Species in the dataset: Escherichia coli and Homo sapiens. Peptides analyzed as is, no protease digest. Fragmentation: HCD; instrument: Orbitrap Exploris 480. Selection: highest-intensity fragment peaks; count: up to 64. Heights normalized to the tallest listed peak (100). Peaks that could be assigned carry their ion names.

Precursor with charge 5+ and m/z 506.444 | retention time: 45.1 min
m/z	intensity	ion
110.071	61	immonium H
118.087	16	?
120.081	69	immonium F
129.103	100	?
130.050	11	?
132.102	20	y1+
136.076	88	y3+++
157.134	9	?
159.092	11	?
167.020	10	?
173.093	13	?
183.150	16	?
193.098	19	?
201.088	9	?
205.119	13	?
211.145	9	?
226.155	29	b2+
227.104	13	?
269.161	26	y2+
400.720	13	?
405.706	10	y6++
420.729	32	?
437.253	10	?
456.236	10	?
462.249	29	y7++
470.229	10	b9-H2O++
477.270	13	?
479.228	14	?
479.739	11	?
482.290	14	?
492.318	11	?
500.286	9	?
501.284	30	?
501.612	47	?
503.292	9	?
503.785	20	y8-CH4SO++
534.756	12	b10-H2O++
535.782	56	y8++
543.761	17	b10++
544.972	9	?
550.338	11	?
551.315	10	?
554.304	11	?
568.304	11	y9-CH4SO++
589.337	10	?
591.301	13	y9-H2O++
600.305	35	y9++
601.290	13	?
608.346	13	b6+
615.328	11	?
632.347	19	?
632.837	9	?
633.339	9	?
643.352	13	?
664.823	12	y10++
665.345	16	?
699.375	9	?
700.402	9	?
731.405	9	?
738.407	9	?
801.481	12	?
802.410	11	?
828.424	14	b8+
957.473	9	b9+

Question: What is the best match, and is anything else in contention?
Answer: PKGPVEGYEENEEFLRTM[+15.9949]HHL, probability 0.99

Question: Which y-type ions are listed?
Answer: y1, y2, y3, y6, y7, y8, y9 and y10.

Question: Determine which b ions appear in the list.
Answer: b2, b6, b8, b9 and b10.

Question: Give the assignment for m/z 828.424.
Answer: The identity of the m/z 828.424 peak is b8+: the first 8 residues (PKGPVEGY), charge 1+.